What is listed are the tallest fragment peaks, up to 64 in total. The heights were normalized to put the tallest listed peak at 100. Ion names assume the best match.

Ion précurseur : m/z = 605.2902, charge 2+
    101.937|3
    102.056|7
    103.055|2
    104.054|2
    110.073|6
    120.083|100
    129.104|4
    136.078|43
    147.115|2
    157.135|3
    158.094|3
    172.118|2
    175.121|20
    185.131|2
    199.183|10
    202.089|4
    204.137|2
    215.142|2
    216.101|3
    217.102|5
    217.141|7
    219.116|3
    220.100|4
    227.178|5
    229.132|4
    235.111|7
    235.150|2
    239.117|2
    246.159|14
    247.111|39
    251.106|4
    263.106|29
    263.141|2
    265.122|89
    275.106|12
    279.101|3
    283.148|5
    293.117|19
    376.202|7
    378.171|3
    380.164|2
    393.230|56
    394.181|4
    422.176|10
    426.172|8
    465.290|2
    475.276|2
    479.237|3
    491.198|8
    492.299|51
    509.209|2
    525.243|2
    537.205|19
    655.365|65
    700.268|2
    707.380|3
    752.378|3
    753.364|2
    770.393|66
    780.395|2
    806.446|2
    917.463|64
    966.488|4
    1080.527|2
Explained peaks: y1 +R 175.121, y2 +A 246.159, y3 +F 393.230, y4 +V 492.299, y5 +Y 655.365, y6 +D 770.393, y7 +F 917.463, y8 +Y 1080.527, b2 +EY 293.117, y1-NH3 158.094, y2-NH3 229.132, y3-NH3 376.202, y4-NH3 475.276, y6-H2O 752.378, y6-NH3 753.364, b2-H2O 275.106, b3-H2O 422.176, b4-H2O 537.205, b5-H2O 700.268, a1 102.056, a2 265.122, internal FA 219.116, internal FD-CO 235.111, internal DY-CO 251.106, internal FD 263.106, internal YV 263.141, internal DY 279.101, internal DYV 378.171, internal YFD 426.172, internal FDYV 525.243, immonium F 120.083, immonium Y 136.078
ID: EYFDYVFAR
Conf.: almost certain, 99%
Modifications: none
Error: +12.9 ppm
Explained intensity: 83%
Bonds covered: 8 of 8
Protein match: YjjG family noncanonical pyrimidine nucleotidase (RAK27_01575, A0AAW9JPT9)

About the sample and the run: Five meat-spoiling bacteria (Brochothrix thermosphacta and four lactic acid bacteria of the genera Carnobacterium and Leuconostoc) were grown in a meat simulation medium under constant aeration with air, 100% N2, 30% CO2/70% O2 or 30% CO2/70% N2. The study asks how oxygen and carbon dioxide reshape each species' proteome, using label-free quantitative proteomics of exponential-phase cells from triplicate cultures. Sample conditions: material: bacterial cells; medium: meat simulation medium; time: exponential growth phase. Digestion: trypsin. MS instrument: Q Exactive HF-X | fragmentation: HCD.